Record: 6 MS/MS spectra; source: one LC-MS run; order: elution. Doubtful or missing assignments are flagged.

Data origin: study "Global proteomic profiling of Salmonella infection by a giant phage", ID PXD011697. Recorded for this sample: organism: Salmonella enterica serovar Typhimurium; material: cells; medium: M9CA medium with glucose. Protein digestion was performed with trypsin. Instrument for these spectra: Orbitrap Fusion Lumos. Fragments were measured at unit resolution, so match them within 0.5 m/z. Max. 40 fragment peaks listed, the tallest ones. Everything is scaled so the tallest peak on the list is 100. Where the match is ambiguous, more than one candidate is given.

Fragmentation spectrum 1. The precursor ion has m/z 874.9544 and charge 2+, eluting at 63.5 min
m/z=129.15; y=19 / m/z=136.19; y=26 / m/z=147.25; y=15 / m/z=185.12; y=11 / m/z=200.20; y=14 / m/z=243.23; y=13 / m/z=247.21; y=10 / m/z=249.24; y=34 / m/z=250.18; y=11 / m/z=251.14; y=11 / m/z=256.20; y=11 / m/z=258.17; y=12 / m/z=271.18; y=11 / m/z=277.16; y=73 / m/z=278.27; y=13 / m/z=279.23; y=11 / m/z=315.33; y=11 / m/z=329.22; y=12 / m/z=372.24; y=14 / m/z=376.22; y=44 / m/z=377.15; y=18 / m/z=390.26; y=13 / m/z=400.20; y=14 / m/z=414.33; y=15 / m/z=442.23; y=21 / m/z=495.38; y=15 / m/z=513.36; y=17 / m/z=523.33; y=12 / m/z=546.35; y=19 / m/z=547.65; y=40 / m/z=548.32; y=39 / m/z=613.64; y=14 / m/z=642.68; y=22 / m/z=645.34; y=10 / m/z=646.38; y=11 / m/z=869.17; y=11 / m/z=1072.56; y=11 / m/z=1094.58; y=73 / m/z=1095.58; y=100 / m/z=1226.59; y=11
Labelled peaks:
  390.26 y3 +SQR
  546.35 y5 +GV
  645.34 y6 +V
  1094.58 y11
  547.65 y11^2
  613.64 y12^2 +M
  277.16 b2 +YL
  376.22 b3 +V
  523.33 b4 +F
  372.24 y3-H2O
  249.24 a2
  495.38 a4
Assignment: YLVFMPGASHVGVSQR picked at isotope +1
Confidence: high
PTMs: none
Theoretical neutral mass: 1746.8876 Da
Cleavages seen: 7 of 15
Neutral mass: 1747.894 Da (M+1 peak)
Stretches of unproven order: Y1-L2, P6-H10, G12-V13, S14-R16

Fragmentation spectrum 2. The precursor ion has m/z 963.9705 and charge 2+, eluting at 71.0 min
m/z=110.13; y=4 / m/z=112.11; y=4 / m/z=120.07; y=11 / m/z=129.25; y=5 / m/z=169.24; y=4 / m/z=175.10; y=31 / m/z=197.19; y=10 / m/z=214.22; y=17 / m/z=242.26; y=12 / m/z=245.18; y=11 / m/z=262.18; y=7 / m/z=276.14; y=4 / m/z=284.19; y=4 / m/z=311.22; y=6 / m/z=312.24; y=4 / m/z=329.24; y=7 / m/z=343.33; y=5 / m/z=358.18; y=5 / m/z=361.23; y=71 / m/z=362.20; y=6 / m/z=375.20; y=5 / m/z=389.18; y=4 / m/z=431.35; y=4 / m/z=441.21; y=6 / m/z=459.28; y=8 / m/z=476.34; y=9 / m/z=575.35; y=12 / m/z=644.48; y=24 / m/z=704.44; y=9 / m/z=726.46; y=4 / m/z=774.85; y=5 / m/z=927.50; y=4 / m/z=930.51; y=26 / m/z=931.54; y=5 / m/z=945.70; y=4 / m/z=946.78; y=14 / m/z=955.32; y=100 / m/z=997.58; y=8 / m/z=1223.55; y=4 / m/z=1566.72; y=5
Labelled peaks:
  175.10 y1 +R
  262.18 y2 +S
  361.23 y3 +V
  575.35 y5 +VD
  704.44 y6 +E
  930.51 y8 +PE
  242.26 b2 +QL
  329.24 b3 +S
  997.58 b7
  1223.55 b9 +PE
  1566.72 b12 +EVD
  245.18 y2-NH3
  343.33 y3-H2O
  311.22 b3-H2O
  214.22 a2
  459.28 b4-NH3 or y4-NH3
  476.34 y4 or b4
  955.32 parent-H2O^2
  120.07 imm(F)
  362.20 y3 iso1
  931.54 y8 iso1
Assignment: QLSFFW[+31.9898]RPEEVDVSR
Confidence: medium
Neutral mass: 1925.926 Da

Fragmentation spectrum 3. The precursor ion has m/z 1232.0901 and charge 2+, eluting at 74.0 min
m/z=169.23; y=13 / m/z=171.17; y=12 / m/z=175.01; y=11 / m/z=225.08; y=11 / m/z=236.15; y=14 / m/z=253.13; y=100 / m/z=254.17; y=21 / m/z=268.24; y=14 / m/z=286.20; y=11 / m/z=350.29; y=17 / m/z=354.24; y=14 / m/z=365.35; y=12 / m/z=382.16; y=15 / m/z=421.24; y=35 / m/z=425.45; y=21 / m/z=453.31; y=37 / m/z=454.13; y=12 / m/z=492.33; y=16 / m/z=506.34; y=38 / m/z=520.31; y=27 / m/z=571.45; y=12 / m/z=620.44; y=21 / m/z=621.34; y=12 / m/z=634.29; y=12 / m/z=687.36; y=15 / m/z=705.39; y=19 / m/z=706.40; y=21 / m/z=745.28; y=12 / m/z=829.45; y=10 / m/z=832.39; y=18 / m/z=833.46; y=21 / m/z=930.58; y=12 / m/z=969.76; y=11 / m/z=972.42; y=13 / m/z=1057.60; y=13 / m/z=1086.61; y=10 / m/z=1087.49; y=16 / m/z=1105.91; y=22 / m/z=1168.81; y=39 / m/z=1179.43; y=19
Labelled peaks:
  506.34 y4
  620.44 y5 +N
  832.39 y7 +PD
  253.13 b2 +DH
  350.29 b3 +P
  421.24 b4 +A
  520.31 b5 +V
  634.29 b6 +N
  705.39 b7 +A
  236.15 b2-NH3
  687.36 b7-H2O
  225.08 a2
  492.33 a5
Assignment: DHPAVNAPVIEMMSHPDNPYVK picked at isotope +2
Confidence: fairly high
PTMs: none
Theoretical neutral mass: 2460.1566 Da
Cleavages seen: 9 of 21
Neutral mass: 2462.166 Da (M+2 peak)
Stretches of unproven order: D1-H2, P8-H15, P16-D17, P19-K22

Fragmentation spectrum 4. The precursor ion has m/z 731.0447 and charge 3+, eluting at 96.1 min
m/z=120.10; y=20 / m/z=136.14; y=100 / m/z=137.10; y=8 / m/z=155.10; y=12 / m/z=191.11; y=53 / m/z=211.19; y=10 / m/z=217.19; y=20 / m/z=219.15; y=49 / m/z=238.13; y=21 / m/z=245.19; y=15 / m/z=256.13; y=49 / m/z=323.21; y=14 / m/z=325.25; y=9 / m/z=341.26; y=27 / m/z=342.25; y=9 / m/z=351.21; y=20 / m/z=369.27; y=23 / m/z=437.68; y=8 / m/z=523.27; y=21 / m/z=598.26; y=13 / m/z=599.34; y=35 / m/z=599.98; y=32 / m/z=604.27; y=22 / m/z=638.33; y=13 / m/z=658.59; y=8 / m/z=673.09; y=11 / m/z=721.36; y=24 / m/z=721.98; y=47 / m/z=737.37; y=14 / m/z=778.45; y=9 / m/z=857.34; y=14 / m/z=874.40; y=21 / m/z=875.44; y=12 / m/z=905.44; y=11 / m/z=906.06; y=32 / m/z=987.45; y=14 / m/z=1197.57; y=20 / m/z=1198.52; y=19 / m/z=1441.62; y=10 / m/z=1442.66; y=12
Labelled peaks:
  523.27 y4
  638.33 y5 +D
  737.37 y6 +V
  369.27 y6^2
  874.40 y7 +H
  437.68 y7^2
  987.45 y8 +L
  1197.57 y10 +PL
  599.34 y10^2
  673.09 y11^2 +F
  1441.62 y12 +P
  721.36 y12^2
  604.27 y16^3
  658.59 y17^3 +Y
  219.15 b2 +AF
  191.11 a2
  857.34 y7-NH3 or y15^2
  120.10 imm(F)
  136.14 imm(Y)
  875.44 y7 iso1
Assignment: AFYPGTLPFPLLHVDTGW[+31.9898]K
Confidence: fairly high
PTMs: dioxidation on W18
Theoretical neutral mass: 2190.1150 Da
Cleavages seen: 10 of 18
Neutral mass: 2190.112 Da
Stretches of unproven order: A1-F2, P4-L7, P10-L11, T16-K19

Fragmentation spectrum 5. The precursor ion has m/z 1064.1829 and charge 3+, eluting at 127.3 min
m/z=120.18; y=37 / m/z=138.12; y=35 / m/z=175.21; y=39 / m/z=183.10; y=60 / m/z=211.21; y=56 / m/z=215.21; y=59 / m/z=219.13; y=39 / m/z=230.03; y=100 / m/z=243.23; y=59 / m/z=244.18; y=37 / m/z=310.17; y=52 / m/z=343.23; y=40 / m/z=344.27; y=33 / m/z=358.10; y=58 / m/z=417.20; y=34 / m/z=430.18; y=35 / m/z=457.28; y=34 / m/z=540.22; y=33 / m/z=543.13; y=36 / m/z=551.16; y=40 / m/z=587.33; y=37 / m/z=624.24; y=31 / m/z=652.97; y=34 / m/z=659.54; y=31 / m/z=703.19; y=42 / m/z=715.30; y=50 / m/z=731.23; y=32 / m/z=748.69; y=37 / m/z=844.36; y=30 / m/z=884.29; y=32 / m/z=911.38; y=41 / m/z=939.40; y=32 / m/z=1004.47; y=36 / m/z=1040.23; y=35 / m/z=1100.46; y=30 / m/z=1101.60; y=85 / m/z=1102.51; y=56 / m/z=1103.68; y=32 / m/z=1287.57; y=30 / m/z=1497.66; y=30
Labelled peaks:
  310.17 y2 +YK
  540.22 y4 +DD
  911.38 y7 +EEI
  1040.23 y8 +E
  219.13 b2 +AM[+15.9949]
  624.24 b5 +FEE
  939.40 b8 +TTL
  120.18 imm(F)
Assignment: AM[+15.9949]FEETTLSLNDLVLPIFVEEEIDDYK picked at isotope +1
Confidence: low
Also possible: AM[+15.9949]FEETTLSLNDLVLPIFVEEELDDYK picked at isotope +1 - low; AM[+15.9949]FEETTLSLN[+0.9840]DLVLPIFVEEEIDDYK - very low
Neutral mass: 3189.527 Da (M+1 peak)

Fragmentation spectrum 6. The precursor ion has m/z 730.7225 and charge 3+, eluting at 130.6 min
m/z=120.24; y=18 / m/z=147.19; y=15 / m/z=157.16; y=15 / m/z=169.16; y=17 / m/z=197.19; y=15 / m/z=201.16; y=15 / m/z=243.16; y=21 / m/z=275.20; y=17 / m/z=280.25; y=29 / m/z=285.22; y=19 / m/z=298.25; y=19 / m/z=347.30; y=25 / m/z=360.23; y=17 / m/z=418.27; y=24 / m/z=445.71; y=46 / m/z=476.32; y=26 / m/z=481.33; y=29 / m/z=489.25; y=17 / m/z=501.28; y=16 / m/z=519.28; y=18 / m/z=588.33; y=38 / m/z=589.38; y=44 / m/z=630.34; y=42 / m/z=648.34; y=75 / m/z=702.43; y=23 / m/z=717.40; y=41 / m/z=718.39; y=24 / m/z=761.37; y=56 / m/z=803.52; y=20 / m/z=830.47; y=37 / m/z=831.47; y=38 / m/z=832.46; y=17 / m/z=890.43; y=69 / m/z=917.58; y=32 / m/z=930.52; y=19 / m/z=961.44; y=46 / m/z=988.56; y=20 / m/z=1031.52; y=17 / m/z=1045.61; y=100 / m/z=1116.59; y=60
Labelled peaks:
  147.19 y1 +K
  347.30 y3 +SI
  476.32 y4 +E
  589.38 y5 +L
  702.43 y6 +L
  803.52 y7 +T
  917.58 y8 +N
  988.56 y9 +A
  1045.61 y10 +G
  1116.59 y11 +A
  418.27 b3 +[+42.0106]-LFD
  519.28 b4 +T
  648.34 b5 +E
  761.37 b6 +L
  890.43 b7 +E
  445.71 b7^2
  961.44 b8 +A
  481.33 b8^2
  243.16 y2-NH3
  285.22 b2-H2O
  501.28 b4-H2O
  630.34 b5-H2O
  275.20 a2
  120.24 imm(F)
Assignment: [+42.0106]-LFDTELEAIAGANTLLESIK
Confidence: fairly high
PTMs: acetylation on the N-terminus
Theoretical neutral mass: 2189.1467 Da
Cleavages seen: 16 of 19
Neutral mass: 2189.146 Da
Stretches of unproven order: L1-D3, S18-I19